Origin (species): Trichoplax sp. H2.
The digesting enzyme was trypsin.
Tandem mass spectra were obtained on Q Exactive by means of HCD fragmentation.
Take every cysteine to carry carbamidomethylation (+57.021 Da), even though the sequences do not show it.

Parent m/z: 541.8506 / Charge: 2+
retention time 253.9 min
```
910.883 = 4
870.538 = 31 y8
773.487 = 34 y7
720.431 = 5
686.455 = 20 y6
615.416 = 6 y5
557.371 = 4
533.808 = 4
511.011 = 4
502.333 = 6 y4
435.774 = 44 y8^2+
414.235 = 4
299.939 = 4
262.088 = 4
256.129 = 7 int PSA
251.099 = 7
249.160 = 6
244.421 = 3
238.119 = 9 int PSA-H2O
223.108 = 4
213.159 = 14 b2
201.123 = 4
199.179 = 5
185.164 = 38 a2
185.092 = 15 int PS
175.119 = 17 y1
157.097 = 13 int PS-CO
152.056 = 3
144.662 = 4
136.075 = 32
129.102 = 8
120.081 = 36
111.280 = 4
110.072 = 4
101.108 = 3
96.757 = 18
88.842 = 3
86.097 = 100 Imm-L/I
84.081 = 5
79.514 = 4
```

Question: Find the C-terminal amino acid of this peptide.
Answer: Arginine, written R.

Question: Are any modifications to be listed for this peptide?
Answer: None to report.

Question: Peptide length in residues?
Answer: 10 residues long.

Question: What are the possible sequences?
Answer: VLPSALTLLR, secure